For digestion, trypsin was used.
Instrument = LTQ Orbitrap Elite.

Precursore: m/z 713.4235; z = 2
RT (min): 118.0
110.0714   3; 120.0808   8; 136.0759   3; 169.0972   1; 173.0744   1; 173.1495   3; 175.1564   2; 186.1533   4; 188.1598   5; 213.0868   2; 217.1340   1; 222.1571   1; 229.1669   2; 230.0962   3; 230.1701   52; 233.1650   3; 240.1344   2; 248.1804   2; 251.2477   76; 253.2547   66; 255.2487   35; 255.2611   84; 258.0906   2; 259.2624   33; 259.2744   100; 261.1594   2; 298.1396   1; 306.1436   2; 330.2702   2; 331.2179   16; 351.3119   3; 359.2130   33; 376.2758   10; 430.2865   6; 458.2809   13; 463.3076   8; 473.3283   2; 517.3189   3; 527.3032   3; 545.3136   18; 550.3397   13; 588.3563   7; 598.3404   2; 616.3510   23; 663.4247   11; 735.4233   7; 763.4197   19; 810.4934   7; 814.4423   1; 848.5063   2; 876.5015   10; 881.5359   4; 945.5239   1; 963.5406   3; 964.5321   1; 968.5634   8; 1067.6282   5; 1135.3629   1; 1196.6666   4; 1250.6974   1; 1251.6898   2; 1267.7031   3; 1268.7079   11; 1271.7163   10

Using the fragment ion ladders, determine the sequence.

Since the precursor at m/z 713.4235 has charge 2+, its neutral mass is 1424.832 Da.

Stepping through the y ions from the C-terminus, beginning from water plus a proton (19.018):
y1 376.2758: +357.2580 = K(+229.16)
y2 463.3076: +87.0318 = S
y3 550.3397: +87.0321 = S
y4 663.4247: +113.0850 = L/I
y5 810.4934: +147.0687 = F
y6 881.5359: +71.0425 = A
y7 968.5634: +87.0275 = S
y8 1067.6282: +99.0648 = V
Last y -> MH+ (whole peptide): 358.21 = E with the terminal +229.16

b ladder as read from the N-terminus, with a proton (1.007) as the base:
b1 359.2130: +358.2057 = E with the terminal +229.16
b2 458.2809: +99.0679 = V
b3 545.3136: +87.0327 = S
b4 616.3510: +71.0374 = A
b5 763.4197: +147.0687 = F
b6 876.5015: +113.0818 = L/I
b7 963.5406: +87.0391 = S
Last b ion to MH+ minus water: 444.29 = a gap, perhaps K(+229.16) + S

Peptide matched to the spectrum: [TMT6plex]-EVSAFLSSK[TMT6plex], computed mass 1424.828 Da. These steps cannot tell L from I.

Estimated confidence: near certain
Annotation: imm(F) (120.0808) | intact tag (230.1701) | int(SAF) (306.1436) | a1 (331.2179) | b1 (359.2130) | y1 (376.2758) | a2 (430.2865) | b2 (458.2809) | y2 (463.3076) | a3 (517.3189) | b3-18 (527.3032) | b3 (545.3136) | y3 (550.3397) | a4 (588.3563) | b4-18 (598.3404) | b4 (616.3510) | y4 (663.4247) | a5 (735.4233) | b5 (763.4197) | y5 (810.4934) | a6 (848.5063) | b6 (876.5015) | y6 (881.5359) | b7-18 (945.5239) | b7 (963.5406) | y7 (968.5634) | y8 (1067.6282)